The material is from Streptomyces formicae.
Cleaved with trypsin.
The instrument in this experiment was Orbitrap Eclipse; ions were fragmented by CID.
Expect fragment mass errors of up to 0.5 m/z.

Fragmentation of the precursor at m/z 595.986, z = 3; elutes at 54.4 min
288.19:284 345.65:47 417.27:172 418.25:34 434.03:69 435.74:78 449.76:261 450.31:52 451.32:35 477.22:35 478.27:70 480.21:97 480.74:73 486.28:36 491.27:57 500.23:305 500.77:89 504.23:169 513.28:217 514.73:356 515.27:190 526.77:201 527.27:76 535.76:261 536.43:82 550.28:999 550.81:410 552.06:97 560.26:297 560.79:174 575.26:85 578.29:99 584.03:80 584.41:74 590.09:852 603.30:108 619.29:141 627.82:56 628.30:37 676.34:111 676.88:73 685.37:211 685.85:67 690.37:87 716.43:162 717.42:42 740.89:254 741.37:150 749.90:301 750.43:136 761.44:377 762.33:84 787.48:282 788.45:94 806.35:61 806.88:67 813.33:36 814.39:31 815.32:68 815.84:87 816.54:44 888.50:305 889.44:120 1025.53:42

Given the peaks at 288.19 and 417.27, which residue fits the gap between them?
Spacing 129.08 -> glutamate (E), residue mass 129.04.

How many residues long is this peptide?
It contains 14 residues.

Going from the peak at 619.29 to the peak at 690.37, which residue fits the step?
Spacing 71.08 -> alanine (A), residue mass 71.04.

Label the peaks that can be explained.
* 288.19 = y2 +LR
* 417.27 = y3 +E
* 603.30 = y5 +AD
* 716.43 = y6 +L
* 787.48 = y7 +A
* 888.50 = y8 +T
* 1025.53 = y9 +H
* 513.28 = y9(2+)
* 584.41 = y11(2+) +AA
* 619.29 = b3 +(+304.21)-ANE
* 690.37 = b4 +A
* 761.44 = b5 +A
* 449.76 = b6(2+) +H
* 500.23 = b7(2+) +T
* 535.76 = b8(2+) +A
* 627.82 = b10(2+) +LA
* 685.37 = b11(2+) +D
* 749.90 = b12(2+) +E
* 806.35 = b13(2+) +L
* 515.27 = y4-NH3
* 435.74 = y8-H2O(2+)
* 491.27 = b7-H2O(2+)
* 526.77 = b8-H2O(2+)
* 676.34 = b11-H2O(2+)
* 740.89 = b12-H2O(2+)
* 590.09 = precursor-H2O(3+)
* 418.25 = y3 isotope
* 717.42 = y6 isotope
* 762.33 = b5 isotope
* 788.45 = y7 isotope
* 889.44 = y8 isotope

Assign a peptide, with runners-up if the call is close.
#1 (+304.21)-ANEAAHTALADELR | high

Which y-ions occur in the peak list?
y2, y3, y5, y6, y7, y8, y9 and y11.

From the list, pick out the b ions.
b3, b4, b5, b6, b7, b8, b10, b11, b12 and b13.

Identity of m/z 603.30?
You are looking at y5 at m/z 603.30, which corresponds to the last 5 residues (ADELR), charge 1+.